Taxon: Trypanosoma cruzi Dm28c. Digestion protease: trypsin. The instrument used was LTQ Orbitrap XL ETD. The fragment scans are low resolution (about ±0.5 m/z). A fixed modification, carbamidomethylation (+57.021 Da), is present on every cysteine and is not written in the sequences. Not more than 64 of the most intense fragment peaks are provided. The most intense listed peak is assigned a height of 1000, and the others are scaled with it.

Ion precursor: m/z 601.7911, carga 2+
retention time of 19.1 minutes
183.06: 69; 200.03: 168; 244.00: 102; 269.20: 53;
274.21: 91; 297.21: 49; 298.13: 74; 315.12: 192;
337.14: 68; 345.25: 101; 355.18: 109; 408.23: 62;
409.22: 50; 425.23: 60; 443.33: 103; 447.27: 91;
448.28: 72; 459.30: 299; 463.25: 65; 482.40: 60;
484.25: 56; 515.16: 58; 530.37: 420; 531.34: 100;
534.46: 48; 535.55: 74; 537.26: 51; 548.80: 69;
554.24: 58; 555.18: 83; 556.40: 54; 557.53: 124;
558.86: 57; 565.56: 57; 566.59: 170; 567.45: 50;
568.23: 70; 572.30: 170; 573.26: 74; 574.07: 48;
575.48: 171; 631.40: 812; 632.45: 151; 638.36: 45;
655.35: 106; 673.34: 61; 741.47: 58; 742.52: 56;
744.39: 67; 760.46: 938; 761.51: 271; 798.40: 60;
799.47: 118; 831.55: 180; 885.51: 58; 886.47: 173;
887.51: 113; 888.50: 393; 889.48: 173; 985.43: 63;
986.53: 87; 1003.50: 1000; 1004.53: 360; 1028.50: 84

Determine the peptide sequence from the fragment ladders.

The precursor ion (m/z 601.7911, charge 2+) has a neutral mass of 1201.568 Da.

Series: y; read from: C-terminus; start: water plus a proton (19.018):
y2 274.21: +255.19 = tentatively R + V, order unknown
y3 345.25: +71.04 = A
y4 459.30: +114.05 = N
y5 530.37: +71.07 = A
y6 631.40: +101.03 = T
y7 760.46: +129.06 = E
y8 831.55: +71.09 = A
y9 888.50: +56.95 = G
y10 1003.50: +115.00 = D
Spacing between the final y ion and MH+: 199.07 = tentatively A + K/Q, order unknown

b series, N-terminal residue first, counted from a proton (1.007):
b2 200.03: +199.02 = tentatively A + K/Q, order unknown
b3 315.12: +115.09 = D
b(n) 443.33: +128.21 = tentatively K/Q, or A + G, order unknown
b(n) 572.30: +128.97 = E
b(n) 673.34: +101.04 = T
b(n) 744.39: +71.05 = A
b(n) 1028.50: +284.11 = tentatively F + H, or H + M(+15.99), or K/Q + R, order unknown
How far from the last b ion to MH+ minus water? 156.06 = R

b 1028.50 plus y 274.21 differs from the neutral mass plus two protons by 99.13 = V

From these steps alone: [gap 199.02]DGAETANAVR.

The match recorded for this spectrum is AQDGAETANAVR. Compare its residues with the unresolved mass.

- AQ: calculated 199.096, observed 199.02
Calculated mass 1201.569 Da; observed 1201.568 Da.

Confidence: high, 99%
Peak annotations:
  274.21 y2
  345.25 y3
  459.30 y4
  530.37 y5
  631.40 y6
  760.46 y7
  831.55 y8
  888.50 y9
  1003.50 y10
  566.59 y11++
  200.03 b2
  315.12 b3
  443.33 b5
  572.30 b6
  673.34 b7
  744.39 b8
  1028.50 b11
  985.43 y10-H2O
  986.53 y10-NH3
  557.53 y11-H2O++
  183.06 b2-NH3
  297.21 b3-H2O
  298.13 b3-NH3
  355.18 b4-NH3
  425.23 b5-H2O
  554.24 b6-H2O
  555.18 b6-NH3
  655.35 b7-H2O
  531.34 y5 isotope
  573.26 b6 isotope
  632.45 y6 isotope
  761.51 y7 isotope
  889.48 y9 isotope
  1004.53 y10 isotope